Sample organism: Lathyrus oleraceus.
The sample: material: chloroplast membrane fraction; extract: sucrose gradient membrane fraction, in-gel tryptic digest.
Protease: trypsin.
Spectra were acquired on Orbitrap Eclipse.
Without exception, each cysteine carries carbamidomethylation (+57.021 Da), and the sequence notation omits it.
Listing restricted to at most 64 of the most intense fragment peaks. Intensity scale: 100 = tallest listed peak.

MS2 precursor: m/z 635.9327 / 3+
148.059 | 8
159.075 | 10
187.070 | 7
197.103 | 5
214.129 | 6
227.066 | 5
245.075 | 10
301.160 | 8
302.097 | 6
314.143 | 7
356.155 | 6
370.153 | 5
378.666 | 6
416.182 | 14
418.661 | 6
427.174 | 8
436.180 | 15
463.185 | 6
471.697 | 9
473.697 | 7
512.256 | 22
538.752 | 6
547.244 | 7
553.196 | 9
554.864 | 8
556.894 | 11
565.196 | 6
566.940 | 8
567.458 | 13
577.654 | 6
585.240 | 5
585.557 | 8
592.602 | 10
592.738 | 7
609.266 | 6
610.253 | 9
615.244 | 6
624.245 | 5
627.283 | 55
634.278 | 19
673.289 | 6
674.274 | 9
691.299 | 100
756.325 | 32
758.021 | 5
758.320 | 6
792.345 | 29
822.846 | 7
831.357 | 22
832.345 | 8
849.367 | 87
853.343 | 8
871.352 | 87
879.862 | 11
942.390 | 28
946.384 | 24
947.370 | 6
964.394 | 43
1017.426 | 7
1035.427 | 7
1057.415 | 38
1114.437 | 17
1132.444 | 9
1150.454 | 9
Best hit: GRSPNDEDAN(deam)GTGSRENE, 0.99
Modified residues: deamidation on N10
Molecular formula: C71H112N26O36
Theoretical neutral mass: 1904.7733 Da
Precursor mass error: +1.6 ppm
Intensity explained: 87%
Bond coverage: 15 of 17
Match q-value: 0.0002
Protein match: Uncharacterized protein (KIW84_064789, A0A9D4WFA7)
Location: 158-175
Measured neutral mass: 1904.776 Da
Residues whose order the peaks leave open: G1-R2, P4-N5
Peaks accounted for: 148.059 y1 | 547.244 y4 | 634.278 y5 | 691.299 y6 | 792.345 y7 | 849.367 y8 | 964.394 y9 | 1035.427 y10 | 1150.454 y11 | 214.129 b2 | 301.160 b3 | 512.256 b5 | 627.283 b6 | 314.143 b6^2 | 756.325 b7 | 378.666 b7^2 | 871.352 b8 | 436.180 b8^2 | 942.390 b9 | 471.697 b9^2 | 1057.415 b10 | 1114.437 b11 | 758.320 b15^2 | 822.846 b16^2 | 879.862 b17^2 | 245.075 y2-17 | 673.289 y6-18 | 674.274 y6-17 | 831.357 y8-18 | 832.345 y8-17 | 416.182 y8-18^2 | 946.384 y9-18 | 947.370 y9-17 | 473.697 y9-18^2 | 1017.426 y10-18 | 1132.444 y11-18 | 197.103 b2-17 | 609.266 b6-18 | 610.253 b6-17 | 370.153 b7-17^2 | 853.343 b8-18 | 427.174 b8-18^2 | 463.185 b9-17^2 | 159.075 int(GT) | 187.070 int(DA) | 302.097 int(DAN(deam))